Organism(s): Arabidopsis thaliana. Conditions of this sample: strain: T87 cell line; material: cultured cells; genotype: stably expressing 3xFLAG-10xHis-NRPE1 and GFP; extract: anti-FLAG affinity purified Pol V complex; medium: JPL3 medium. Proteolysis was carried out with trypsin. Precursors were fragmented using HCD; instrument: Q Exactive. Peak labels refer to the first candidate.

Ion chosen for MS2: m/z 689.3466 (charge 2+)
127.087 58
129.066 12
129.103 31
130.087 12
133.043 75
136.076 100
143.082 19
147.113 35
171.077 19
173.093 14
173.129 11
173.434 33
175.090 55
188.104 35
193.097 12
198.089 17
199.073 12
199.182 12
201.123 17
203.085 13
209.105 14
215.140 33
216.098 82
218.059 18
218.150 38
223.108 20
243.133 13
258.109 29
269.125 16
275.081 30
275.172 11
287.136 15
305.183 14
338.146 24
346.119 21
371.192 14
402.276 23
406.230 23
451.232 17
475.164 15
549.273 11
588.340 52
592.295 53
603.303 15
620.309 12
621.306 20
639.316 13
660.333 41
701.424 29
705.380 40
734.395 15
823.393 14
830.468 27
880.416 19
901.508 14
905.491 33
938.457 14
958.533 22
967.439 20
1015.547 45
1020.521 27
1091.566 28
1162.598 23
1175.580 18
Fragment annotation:
147.113	y1+ +K
218.150	y2+ +A
305.183	y3+ +S
406.230	y4+ +T
592.295	y6+ +GE
705.380	y7+ +L
905.491	y9+ +SL
1020.521	y10+ +D
1091.566	y11+ +A
1162.598	y12+ +A
216.098	b2+ +NT
287.136	b3+ +A
129.103	y1-H2O+
130.087	y1-NH3+
201.123	y2-NH3+
198.089	b2-H2O+
199.073	b2-NH3+
269.125	b3-H2O+
188.104	a2+
258.109	int AAD
Best match: NTAADSLLGETSAK - 99%
Modified residues: none; Precursor error: +0.2 ppm; Neutral mass: 1376.679 Da; Residues whose order the peaks leave open: N1-T2, S6-L7, G9-E10